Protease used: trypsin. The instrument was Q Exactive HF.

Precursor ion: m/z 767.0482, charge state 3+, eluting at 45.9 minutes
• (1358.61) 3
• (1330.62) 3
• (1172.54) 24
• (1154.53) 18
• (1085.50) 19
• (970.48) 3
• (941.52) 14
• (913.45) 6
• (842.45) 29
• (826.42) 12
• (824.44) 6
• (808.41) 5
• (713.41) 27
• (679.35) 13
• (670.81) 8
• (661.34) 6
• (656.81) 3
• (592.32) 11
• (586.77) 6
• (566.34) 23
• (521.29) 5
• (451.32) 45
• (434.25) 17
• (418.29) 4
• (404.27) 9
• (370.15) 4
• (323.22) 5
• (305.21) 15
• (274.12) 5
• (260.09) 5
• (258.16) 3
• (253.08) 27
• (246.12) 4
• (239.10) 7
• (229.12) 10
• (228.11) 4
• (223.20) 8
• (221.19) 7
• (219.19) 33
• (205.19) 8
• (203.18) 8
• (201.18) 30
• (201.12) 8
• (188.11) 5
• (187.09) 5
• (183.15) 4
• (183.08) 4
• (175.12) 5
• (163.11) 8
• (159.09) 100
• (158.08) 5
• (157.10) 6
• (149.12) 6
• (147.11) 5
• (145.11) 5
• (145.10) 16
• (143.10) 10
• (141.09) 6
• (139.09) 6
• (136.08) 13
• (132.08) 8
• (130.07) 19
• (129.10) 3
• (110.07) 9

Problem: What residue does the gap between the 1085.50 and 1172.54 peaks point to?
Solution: Between the peaks lies a gap of 87.04, matching serine (S), for which the residue mass is 87.03.

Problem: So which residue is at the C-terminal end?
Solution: K, that is, lysine.

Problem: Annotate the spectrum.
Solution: y1 +K[iTRAQ8plex] = 451.32, y2 +D = 566.34, y3 +F = 713.41, y4 +E = 842.45, y5 +V = 941.52, b1 +[iTRAQ8plex]-E = 434.25, b2 +S = 521.29, b3 +A = 592.32, b4 +S = 679.35, b5 +F = 826.42, b6 +S = 913.45, b7 +G = 970.48, b8 +D = 1085.50, b9 +S = 1172.54, b10 +W = 1358.61, y4-18 = 824.44, b4-18 = 661.34, b5-18 = 808.41, b9-18 = 1154.53, a10 = 1330.62, int VE-28 = 201.12, int VE = 229.12, int SW-28 = 246.12, int SGD = 260.09, int SW = 274.12, imm W = 159.09

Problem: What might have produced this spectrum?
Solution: [iTRAQ8plex]-ESASFSGDSWVEFDK[iTRAQ8plex]
Est. probability: 99%

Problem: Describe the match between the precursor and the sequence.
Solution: Error -1.6 ppm vs. calculated m/z 767.0495.

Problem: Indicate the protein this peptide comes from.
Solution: Putative basement membrane-specific heparan sulfate proteoglycan core protein isoform X11 (C7M84_005268, A0A3R7SUV3), residues 2218 to 2232.

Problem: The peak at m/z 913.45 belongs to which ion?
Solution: The signal at m/z 913.45 is annotated b6: the first 6 residues (ESASFS), charge 1+.